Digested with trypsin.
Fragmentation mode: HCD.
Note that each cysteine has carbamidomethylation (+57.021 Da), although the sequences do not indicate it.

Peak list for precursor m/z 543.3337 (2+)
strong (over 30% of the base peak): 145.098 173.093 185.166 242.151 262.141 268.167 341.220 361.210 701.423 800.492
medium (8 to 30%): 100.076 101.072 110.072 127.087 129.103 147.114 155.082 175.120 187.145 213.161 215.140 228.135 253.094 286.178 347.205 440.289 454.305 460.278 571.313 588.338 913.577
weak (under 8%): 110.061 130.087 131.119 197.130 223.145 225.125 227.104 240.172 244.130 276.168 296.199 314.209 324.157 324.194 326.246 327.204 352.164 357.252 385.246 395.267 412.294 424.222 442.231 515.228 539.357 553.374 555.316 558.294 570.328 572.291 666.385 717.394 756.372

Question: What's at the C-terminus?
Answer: Lysine, written K.

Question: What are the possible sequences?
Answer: ATLVLQVVDK
Confidence: confident, 99%

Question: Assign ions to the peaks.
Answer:
101.07 immonium Q
129.10 y1-H2O
130.09 y1-NH3
145.10 a2
147.11 y1
155.08 b2-H2O
173.09 b2
185.17 internal-LV-CO
187.15 internal-TL-CO
197.13 internal-TL-H2O
213.16 internal-LV
215.14 internal-TL
228.14 internal-QV
242.15 internal-LQ
244.13 y2-H2O
262.14 y2
268.17 b3-H2O
286.18 b3
296.20 internal-TLV-H2O
314.21 internal-TLV
326.25 internal-LVL
327.20 internal-QVV
341.22 internal-VLQ
357.25 a4
361.21 y3
385.25 b4
440.29 internal-VLQV
442.23 internal-QVVD
454.31 internal-LVLQ
460.28 y4
570.33 y5-H2O
571.31 y5-NH3
588.34 y5
701.42 y6
800.49 y7
913.58 y8